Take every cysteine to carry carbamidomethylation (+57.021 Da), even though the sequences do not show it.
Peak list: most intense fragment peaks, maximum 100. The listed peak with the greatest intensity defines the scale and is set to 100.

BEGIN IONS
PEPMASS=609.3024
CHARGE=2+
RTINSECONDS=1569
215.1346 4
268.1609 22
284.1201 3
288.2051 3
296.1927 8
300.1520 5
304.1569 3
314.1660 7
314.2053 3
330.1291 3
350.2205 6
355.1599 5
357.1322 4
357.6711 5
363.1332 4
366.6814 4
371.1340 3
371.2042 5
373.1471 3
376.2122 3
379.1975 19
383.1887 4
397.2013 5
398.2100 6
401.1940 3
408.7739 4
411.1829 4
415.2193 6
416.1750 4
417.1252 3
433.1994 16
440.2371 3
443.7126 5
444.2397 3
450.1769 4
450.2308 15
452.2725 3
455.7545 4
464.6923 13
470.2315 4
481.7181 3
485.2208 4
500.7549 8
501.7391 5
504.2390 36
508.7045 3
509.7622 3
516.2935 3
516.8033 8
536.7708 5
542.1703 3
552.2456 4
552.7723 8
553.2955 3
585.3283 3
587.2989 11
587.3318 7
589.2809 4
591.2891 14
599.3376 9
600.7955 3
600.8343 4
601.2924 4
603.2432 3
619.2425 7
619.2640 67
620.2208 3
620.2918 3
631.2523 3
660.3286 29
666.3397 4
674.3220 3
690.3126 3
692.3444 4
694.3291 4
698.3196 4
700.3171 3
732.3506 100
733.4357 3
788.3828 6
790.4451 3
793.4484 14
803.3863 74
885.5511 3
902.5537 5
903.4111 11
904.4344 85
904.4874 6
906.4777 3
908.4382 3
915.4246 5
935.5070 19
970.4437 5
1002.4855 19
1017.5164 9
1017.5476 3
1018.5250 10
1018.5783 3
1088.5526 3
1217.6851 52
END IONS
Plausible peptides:
1. EALTALDAEQ(+0.98)R (near certain, 98%)
Elemental formula: C50H84N14O21 | Theoretical neutral mass: 1216.5935 Da | Cleavages seen: 9 of 10 | Protein's organism: Caulobacter vibrioides
Ion assignments: 300.1520 int ALD; 304.1569 y(2); 314.1660 b(3); 330.1291 int AEQ(+0.98); 357.6711 y(6)-H2O^2; 366.6814 y(6)^2; 397.2013 b(4)-H2O; 415.2193 b(4); 416.1750 y(3)-NH3; 433.1994 y(3); 443.7126 y(8)-H2O^2; 500.7549 y(9)-NH3^2; 504.2390 y(4); 599.3376 b(6); 600.7955 precursor-NH3^2; 601.2924 precursor-NH3^2 13C; 619.2640 y(5); 732.3506 y(6); 803.3863 y(7); 904.4344 y(8); 1017.5164 y(9); 1018.5250 y(9) 13C; 1088.5526 y(10)

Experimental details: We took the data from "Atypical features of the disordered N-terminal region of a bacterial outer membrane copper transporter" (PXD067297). Species: Caulobacter vibrioides NA1000. The sample: strain: NA1000; medium: PYE. Peptides were produced with trypsin as the protease. MS/MS acquired on timsTOF Pro.